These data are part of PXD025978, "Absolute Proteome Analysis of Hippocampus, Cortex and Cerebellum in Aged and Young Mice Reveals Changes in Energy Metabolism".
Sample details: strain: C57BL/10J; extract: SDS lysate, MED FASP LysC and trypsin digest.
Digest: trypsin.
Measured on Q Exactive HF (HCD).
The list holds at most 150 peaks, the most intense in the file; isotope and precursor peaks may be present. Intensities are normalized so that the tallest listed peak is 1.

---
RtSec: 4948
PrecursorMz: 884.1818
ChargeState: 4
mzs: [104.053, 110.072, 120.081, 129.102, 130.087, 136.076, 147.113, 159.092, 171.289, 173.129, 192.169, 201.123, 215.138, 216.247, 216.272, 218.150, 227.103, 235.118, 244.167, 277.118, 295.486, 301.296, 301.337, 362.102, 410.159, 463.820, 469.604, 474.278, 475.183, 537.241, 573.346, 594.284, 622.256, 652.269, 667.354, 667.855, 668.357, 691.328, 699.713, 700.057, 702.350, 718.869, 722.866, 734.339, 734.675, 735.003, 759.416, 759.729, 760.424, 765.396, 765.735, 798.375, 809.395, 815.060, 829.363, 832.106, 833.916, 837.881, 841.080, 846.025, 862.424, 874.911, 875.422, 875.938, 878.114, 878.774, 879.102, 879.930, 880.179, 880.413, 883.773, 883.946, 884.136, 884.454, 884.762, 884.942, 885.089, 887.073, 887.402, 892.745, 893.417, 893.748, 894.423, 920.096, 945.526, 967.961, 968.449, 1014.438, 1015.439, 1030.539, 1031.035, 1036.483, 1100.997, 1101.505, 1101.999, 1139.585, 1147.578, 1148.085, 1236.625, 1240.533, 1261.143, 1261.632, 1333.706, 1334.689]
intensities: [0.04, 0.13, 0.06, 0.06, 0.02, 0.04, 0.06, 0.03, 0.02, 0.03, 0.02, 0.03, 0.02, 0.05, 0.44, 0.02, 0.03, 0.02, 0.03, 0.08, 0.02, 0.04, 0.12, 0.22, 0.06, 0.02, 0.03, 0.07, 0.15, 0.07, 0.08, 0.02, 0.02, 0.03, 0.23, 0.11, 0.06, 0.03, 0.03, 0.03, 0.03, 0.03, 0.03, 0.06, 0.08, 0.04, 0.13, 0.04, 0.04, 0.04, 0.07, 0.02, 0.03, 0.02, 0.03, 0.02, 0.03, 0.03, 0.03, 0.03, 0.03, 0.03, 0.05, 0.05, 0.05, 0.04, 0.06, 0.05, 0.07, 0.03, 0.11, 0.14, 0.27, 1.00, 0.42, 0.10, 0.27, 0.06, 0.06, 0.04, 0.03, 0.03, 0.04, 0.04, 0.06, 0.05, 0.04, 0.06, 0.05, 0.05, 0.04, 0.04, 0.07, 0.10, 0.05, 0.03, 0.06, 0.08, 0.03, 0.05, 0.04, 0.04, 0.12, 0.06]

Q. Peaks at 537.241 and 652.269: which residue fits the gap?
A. Measured gap 115.028 versus residue mass 115.027: a match to aspartate (D).

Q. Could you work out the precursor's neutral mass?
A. Computed: 3532.698 Da. Method: (m/z − 1.00728) × 4.

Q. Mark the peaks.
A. 110.072 is H immonium; 120.081 is F immonium; 129.102 is y1-H2O; 130.087 is y1-NH3; 147.113 is y1; 159.092 is W immonium; 173.129 is internal TV-CO; 201.123 is internal TV; 227.103 is internal PE; 235.118 is internal PH; 474.278 is y5; 537.241 is b5; 573.346 is y6; 652.269 is b6; 667.354 is y13++; 667.855 is y13++ M+1; 668.357 is y13++ M+2; 691.328 is b18+++; 722.866 is y14-H2O++; 734.339 is b19+++; 734.675 is b19+++ M+1; 735.003 is b19+++ M+2; 759.416 is y7; 760.424 is y7 M+1; 765.396 is y21+++; 765.735 is y21+++ M+1; 829.363 is b15-NH3++; 837.881 is b15++; 879.930 is parent-NH3++++; 880.179 is parent-NH3++++ M+1; 892.745 is b24+++; 894.423 is b16++; 945.526 is y9; 967.961 is b17++; 1014.438 is b9; 1015.439 is b9 M+1; 1030.539 is y19++; 1031.035 is y19++ M+1; 1036.483 is b18++; 1100.997 is b19++; 1101.505 is b19++ M+1; 1101.999 is b19++ M+2; 1147.578 is y21++; 1148.085 is y21++ M+1; 1240.533 is b11; 1333.706 is y13

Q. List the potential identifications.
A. GQDHVDFSQPEPHTVLFHEPGSFSVWVGGRGK
Estimated confidence: 0.99

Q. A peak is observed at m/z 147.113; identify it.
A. Peak at m/z 147.113, assigned y1: the last residue (K), charge 1+.

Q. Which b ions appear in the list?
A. b5, b6, b9, b11, b15, b16, b17, b18, b19 and b24.